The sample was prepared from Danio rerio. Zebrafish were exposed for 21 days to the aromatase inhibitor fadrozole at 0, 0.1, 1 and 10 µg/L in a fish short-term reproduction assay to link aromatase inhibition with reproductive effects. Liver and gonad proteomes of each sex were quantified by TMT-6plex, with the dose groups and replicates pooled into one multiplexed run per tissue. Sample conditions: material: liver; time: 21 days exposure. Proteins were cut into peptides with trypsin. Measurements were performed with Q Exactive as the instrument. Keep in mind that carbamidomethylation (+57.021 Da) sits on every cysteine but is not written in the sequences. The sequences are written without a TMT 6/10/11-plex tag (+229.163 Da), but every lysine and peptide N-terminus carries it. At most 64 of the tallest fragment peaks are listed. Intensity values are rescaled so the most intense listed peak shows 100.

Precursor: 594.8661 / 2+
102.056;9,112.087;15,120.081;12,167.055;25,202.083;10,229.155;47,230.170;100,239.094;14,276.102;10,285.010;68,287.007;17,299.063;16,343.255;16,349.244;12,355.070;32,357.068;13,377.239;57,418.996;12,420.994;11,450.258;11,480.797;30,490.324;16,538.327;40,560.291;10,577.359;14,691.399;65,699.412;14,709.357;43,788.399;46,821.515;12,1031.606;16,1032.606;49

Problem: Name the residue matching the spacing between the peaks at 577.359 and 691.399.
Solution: gap=114.040; residue=asparagine (N); residue mass=114.043

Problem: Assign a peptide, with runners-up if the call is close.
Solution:
* FISNLRPI: highly likely

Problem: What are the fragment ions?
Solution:
112.087 → imm(R-NH3)
120.081 → imm(F)
229.155 → y2
230.170 → whole tag
349.244 → a1
377.239 → b1
480.797 → b6^2
490.324 → b2
577.359 → b3
691.399 → b4
699.412 → y6

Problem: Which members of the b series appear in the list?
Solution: b1, b2, b3, b4 and b6.

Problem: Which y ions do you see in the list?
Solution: y2 and y6.